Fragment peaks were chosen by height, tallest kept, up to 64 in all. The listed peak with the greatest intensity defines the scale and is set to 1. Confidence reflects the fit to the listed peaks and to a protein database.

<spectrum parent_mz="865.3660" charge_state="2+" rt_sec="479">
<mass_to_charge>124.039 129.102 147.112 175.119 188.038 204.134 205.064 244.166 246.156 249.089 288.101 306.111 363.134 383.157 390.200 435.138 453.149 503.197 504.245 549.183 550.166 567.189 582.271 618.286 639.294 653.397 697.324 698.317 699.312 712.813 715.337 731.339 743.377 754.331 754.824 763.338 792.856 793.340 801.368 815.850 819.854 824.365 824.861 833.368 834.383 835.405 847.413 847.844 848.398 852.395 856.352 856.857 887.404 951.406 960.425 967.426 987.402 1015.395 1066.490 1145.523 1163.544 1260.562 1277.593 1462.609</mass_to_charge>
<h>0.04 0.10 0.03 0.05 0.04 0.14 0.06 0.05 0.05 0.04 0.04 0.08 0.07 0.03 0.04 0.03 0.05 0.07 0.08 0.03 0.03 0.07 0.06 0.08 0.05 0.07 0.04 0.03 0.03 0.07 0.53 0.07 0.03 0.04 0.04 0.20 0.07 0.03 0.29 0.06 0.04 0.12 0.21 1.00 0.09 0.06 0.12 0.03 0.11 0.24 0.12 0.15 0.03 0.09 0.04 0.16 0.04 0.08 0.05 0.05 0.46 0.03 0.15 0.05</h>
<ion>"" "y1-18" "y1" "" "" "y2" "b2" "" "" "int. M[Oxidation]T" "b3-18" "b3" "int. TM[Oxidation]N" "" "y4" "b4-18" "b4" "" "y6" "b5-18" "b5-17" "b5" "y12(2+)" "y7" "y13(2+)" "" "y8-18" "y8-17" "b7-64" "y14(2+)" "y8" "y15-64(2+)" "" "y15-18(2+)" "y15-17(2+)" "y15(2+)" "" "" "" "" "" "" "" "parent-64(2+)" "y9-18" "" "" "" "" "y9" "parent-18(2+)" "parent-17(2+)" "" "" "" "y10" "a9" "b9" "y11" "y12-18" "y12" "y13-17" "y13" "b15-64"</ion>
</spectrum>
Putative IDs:
  GM[Oxidation]TM[Oxidation]NPVDHPNGGGEGK: 99%
Precursor error: -1.2 ppm; Explained intensity: 74%; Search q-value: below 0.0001; Source protein: Large ribosomal subunit protein uL2 (rplB, B2UMT7); Position in protein: 222-238; Observed mass: 1728.717 Da

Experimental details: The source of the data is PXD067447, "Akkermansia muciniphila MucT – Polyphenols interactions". The origin of the sample is Akkermansia muciniphila ATCC BAA-835. Conditions of this sample: strain: MucT (ATCC BAA-835); material: cells; medium: basal medium; treatment: vehicle control; time: 21 h. enzyme=trypsin. The spectra come from Orbitrap Exploris 480, and fragmentation was by HCD.